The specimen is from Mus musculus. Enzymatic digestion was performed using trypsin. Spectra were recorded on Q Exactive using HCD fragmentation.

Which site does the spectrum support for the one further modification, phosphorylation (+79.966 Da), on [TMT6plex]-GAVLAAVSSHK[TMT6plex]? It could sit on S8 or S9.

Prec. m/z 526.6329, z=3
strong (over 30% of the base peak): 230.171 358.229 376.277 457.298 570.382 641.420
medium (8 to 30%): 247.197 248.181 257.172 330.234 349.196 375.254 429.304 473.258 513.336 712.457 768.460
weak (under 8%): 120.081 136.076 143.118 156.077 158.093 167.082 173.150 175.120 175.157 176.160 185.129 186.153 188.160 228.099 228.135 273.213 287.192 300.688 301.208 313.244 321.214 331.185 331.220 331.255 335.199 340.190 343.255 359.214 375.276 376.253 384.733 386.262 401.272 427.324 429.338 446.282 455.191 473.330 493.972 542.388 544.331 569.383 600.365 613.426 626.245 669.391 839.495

Ion evidence (y3^2 at 300.688 and y3 at 600.365) fits S8, not S9. The site of modification is S8; the peptide is [TMT6plex]-GAVLAAVS[Phospho]SHK[TMT6plex].

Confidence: near certain
Fragment ions: 185.129 internal LA, 230.171 intact tag, 257.172 y2^2, 287.192 b1, 300.688 y3^2, 330.234 a2, 335.199 y4-H3PO4^2, 358.229 b2, 376.277 y1, 384.733 y5-H3PO4^2, 429.304 a3, 457.298 b3, 493.972 precursor-H3PO4^3, 513.336 y2, 542.388 a4, 570.382 b4, 600.365 y3, 613.426 a5, 641.420 b5, 669.391 y4-H3PO4, 712.457 b6, 768.460 y5-H3PO4, 839.495 y6-H3PO4